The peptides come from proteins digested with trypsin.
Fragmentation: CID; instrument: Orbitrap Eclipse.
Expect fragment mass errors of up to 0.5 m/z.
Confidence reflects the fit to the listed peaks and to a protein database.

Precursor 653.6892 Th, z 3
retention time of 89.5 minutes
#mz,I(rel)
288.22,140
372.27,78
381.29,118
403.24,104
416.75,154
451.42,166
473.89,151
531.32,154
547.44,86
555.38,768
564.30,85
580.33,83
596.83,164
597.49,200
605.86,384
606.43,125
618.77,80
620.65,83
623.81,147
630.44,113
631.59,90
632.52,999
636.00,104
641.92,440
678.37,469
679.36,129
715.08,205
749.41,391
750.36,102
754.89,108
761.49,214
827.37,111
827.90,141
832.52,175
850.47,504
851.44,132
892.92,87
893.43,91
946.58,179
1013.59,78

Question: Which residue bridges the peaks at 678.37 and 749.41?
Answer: Peak-to-peak difference 71.04; matches alanine (A), residue mass 71.04.

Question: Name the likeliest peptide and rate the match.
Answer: (tmtpro)-IETIANYTAFQDLR, 99%

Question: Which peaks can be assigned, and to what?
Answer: y2+ at 288.22; b4-H2O++ at 372.27; y3+ at 403.24; y7-H2O++ or b5++ at 416.75; y4+ at 531.32; b2+ at 547.44; b7++ at 555.38; y9++ at 564.30; b8-H2O++ at 596.83; b8++ at 605.86; b3-H2O+ at 630.44; b9-H2O++ at 632.52; y5+ at 678.37; y5+ M+1 at 679.36; b10++ at 715.08; y6+ at 749.41; y6+ M+1 at 750.36; b4+ at 761.49; b5+ at 832.52; y7+ at 850.47; y7+ M+1 at 851.44; b13++ at 892.92; b6+ at 946.58; y8+ at 1013.59

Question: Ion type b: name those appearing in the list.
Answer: b2, b4, b5, b6, b7, b8, b10 and b13.

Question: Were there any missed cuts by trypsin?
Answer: No, none.